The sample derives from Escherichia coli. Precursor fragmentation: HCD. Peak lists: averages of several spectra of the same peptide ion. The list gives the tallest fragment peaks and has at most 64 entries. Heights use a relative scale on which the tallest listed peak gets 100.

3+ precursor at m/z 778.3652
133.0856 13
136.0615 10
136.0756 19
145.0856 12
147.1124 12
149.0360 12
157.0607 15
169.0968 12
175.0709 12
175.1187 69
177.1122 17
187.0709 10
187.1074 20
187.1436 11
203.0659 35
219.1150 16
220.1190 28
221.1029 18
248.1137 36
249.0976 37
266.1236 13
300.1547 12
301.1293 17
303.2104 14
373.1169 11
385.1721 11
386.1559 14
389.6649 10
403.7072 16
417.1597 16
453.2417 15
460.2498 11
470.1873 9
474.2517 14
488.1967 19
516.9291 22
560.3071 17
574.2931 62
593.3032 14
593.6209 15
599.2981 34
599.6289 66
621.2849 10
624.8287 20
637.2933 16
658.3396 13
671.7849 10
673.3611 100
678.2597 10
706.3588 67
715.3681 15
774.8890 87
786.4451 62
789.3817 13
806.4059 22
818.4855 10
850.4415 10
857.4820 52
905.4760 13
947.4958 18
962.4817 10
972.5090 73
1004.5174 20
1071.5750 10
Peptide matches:
#1 AS(ph)FAPYNTKSDVDALVNAVDR	25%
#2 ASFAPYNT(ph)KSDVDALVNAVDR	25%
#3 ASFAPYNTKS(ph)DVDALVNAVDR	20%
#4 ASFAPY(ph)NTKSDVDALVNAVDR	20%
The peaks do not settle the modification site.
From protein: Cysteine desulfurase CsdA (csdA, Q46925)
Organism: Escherichia coli
Fragment assignments for the leading candidate:
* 136.0756 = Y immonium
* 175.1187 = y1
* 300.1547 = internal DAL
* 417.1597 = internal SDVD
* 460.2498 = y4
* 574.2931 = y5
* 673.3611 = y6
* 786.4451 = y7
* 857.4820 = y8
* 972.5090 = y9
* 1071.5750 = y10